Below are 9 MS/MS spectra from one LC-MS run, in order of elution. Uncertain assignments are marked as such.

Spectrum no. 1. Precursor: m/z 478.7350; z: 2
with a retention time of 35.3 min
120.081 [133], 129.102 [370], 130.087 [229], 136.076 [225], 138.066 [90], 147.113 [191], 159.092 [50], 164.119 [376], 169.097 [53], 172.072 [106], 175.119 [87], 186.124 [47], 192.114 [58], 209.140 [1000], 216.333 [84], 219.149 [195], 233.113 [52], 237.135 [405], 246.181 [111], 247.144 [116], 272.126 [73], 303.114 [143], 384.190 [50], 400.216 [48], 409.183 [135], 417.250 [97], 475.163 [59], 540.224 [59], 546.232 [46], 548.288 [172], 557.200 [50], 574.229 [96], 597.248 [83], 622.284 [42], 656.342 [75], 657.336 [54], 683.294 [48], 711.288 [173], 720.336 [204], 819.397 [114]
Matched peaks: nothing assigned
Potential peptides: none found

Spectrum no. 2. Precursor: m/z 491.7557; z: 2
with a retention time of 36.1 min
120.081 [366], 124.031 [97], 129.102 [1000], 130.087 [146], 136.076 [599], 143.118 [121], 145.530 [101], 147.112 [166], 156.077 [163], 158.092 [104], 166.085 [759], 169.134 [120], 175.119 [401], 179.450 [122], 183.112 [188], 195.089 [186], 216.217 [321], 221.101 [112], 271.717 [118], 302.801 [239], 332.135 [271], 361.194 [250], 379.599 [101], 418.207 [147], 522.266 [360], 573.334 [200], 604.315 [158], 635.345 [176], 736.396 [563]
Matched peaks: nothing assigned
Potential peptides: unknown

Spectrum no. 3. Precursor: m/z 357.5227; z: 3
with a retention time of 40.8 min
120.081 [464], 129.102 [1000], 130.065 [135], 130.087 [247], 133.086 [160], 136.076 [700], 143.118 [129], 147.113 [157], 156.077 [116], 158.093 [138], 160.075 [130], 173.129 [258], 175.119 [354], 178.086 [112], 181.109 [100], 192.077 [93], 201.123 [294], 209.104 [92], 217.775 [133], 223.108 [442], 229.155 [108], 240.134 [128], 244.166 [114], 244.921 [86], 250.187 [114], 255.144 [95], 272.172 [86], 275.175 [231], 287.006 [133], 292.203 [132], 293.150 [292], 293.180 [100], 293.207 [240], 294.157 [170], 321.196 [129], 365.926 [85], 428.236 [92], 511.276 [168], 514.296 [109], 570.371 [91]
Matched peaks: nothing assigned
Potential peptides: unassigned

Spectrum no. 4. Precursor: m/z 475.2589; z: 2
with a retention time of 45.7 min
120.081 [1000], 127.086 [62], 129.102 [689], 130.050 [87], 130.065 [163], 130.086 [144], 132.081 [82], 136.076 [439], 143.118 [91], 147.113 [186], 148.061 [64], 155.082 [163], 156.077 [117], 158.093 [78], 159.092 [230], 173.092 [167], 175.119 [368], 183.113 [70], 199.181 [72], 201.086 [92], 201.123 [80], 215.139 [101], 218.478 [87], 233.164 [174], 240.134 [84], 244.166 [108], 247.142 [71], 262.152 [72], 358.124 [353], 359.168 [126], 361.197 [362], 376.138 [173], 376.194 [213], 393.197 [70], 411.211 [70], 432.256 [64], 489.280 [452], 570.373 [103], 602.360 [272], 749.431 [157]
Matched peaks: 175.119 [y1 +R]; 262.152 [y2 +S]; 376.194 [y3 +N]; 489.280 [y4 +I]; 602.360 [y5 +L]; 749.431 [y6 +F]; 201.086 [b2 +EA]; 158.093 [y1-NH3]; 359.168 [y3-NH3]; 173.092 [a2]; 120.081 [immonium F]
Potential peptides:
1) EAFLINSR, 95%
Modified residues: none; Monoisotopic mass: 948.5029 Da; Explained intensity: 40%; Backbone bonds with an ion: 6 of 7; Protein: Probable leucine aminopeptidase 2 (lap2, Q4WFX9)

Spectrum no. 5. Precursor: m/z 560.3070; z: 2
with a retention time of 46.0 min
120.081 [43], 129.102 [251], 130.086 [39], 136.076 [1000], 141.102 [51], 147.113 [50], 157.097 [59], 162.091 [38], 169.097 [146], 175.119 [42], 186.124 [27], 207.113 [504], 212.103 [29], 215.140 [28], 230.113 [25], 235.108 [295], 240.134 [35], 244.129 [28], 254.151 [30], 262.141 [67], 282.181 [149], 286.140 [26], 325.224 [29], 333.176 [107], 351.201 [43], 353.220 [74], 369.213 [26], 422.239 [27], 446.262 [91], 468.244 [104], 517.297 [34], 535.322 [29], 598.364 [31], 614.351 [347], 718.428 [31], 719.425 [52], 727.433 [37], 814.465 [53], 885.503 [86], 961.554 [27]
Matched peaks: 147.113 [y1 +K]; 262.141 [y2 +D]; 333.176 [y3 +A]; 446.262 [y4 +L]; 517.297 [y5 +A]; 614.351 [y6 +P]; 727.433 [y7 +L]; 814.465 [y8 +S]; 885.503 [y9 +A]; 235.108 [b2 +YA]; 129.102 [y1-H2O]; 130.086 [y1-NH3]; 244.129 [y2-H2O]; 207.113 [a2]; 141.102 [PA-CO internal]; 169.097 [PA internal]; 212.103 [AAS-H2O internal]; 230.113 [AAS internal]; 282.181 [LPA internal]; 353.220 [PALA internal]; 369.213 [ASLP internal]; 468.244 [PALAD internal]; 136.076 [immonium Y]
Potential peptides:
1) YAASLPALADK, 99%
Modified residues: none; Monoisotopic mass: 1118.5972 Da; Explained intensity: 86%; Backbone bonds with an ion: 9 of 10

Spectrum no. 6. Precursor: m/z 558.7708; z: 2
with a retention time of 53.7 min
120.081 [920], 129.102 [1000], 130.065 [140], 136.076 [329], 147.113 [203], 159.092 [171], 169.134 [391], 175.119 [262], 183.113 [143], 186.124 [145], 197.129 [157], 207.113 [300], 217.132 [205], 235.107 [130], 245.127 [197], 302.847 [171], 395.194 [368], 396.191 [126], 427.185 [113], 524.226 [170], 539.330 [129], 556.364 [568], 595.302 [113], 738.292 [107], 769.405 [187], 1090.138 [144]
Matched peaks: nothing assigned
Potential peptides: no confident match

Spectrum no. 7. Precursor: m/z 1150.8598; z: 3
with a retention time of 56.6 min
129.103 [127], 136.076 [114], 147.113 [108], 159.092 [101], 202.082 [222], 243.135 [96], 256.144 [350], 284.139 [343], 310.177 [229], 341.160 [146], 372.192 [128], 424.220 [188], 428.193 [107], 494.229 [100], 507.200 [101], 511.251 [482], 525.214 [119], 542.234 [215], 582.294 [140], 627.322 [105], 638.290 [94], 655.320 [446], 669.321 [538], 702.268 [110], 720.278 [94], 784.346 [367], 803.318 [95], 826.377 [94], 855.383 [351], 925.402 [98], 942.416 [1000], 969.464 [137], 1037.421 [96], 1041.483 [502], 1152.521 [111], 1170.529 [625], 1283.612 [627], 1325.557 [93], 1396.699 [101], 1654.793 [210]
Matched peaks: nothing assigned
Potential peptides: no peptide assigned

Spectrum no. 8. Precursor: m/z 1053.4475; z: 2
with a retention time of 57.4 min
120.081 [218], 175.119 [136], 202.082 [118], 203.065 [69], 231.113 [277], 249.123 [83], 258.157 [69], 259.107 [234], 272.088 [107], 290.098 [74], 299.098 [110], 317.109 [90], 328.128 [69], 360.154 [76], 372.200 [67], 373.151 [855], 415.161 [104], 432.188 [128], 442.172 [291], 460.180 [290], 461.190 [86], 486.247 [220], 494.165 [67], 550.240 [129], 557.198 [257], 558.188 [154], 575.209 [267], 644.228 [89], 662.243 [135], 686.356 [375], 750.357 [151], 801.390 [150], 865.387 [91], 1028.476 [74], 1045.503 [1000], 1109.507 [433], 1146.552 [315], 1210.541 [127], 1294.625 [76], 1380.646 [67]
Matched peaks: 175.119 [y1 +R]; 550.240 [y4 +NNM[+15.9949]]; 750.357 [y6 +TV]; 865.387 [y7 +D]; 1109.507 [y9 +PF]; 1210.541 [y10 +T]; 259.107 [b2 +[-17.0265]-QF]; 373.151 [b3 +N]; 460.180 [b4 +S]; 575.209 [b5 +D]; 662.243 [b6 +S]; 258.157 [y2-CH4SO]; 372.200 [y3-CH4SO]; 686.356 [y6-CH4SO]; 801.390 [y7-CH4SO]; 1045.503 [y9-CH4SO]; 1146.552 [y10-CH4SO]; 1380.646 [y12-CH4SO]; 442.172 [b4-H2O]; 557.198 [b5-H2O]; 558.188 [b5-NH3]; 644.228 [b6-H2O]; 231.113 [a2]; 432.188 [a4]; 202.082 [NS internal]; 203.065 [SD internal]; 249.123 [FT internal]; 272.088 [SDS-H2O internal]; 290.098 [SDS internal]; 299.098 [NSD-H2O internal]; 317.109 [NSD internal]; 360.154 [PFD internal]; 120.081 [immonium F]
Potential peptides:
1) [-17.0265]-QFNSDSSFTPFDTVNNM[+15.9949]R, 99%
Modified residues: cyclisation to pyroglutamate on the N-terminus and oxidation on M17; Monoisotopic mass: 2104.8796 Da; Explained intensity: 91%; Backbone bonds with an ion: 11 of 17; Protein: chitinase (AFUA_3G07160, A4D9F7)

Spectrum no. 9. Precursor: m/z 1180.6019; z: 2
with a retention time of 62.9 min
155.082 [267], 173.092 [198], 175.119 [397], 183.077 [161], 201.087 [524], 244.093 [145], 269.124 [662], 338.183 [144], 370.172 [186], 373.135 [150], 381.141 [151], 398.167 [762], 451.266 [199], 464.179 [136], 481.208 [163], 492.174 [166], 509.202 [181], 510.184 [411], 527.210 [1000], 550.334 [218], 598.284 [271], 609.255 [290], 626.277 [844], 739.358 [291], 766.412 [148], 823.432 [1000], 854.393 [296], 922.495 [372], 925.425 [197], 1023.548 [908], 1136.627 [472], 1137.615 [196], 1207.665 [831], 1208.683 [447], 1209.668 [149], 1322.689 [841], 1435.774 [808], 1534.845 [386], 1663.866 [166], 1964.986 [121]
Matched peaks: 175.119 [y1 +R]; 338.183 [y2 +Y]; 451.266 [y3 +L]; 550.334 [y4 +V]; 766.412 [y6 +SE]; 823.432 [y7 +G]; 922.495 [y8 +V]; 1023.548 [y9 +T]; 1136.627 [y10 +I]; 1207.665 [y11 +A]; 1322.689 [y12 +D]; 1435.774 [y13 +I]; 1534.845 [y14 +V]; 1663.866 [y15 +E]; 201.087 [b2 +EA]; 925.425 [b9]; 183.077 [b2-H2O]; 173.092 [a2]; 155.082 [PG internal]; 244.093 [NE internal]; 269.124 [PGN internal]; 373.135 [NEE internal]; 398.167 [PGNE internal]; 527.210 [PGNEE internal]; 626.277 [PGNEEV internal]
Potential peptides:
1) EAVPGNEEVIDAITVGSEVLYR, 99%
Modified residues: none; Monoisotopic mass: 2359.1907 Da; Explained intensity: 77%; Backbone bonds with an ion: 15 of 21; Protein: glucan 1,3-beta-glucosidase (AFUA_1G11460, Q4WSV9)

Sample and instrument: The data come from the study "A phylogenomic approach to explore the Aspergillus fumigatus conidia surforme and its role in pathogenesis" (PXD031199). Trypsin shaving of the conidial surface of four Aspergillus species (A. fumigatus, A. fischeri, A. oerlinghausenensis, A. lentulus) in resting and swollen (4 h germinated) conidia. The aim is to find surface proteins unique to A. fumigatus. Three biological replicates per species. Proteins were cut into peptides with trypsin. The data come from Q Exactive HF.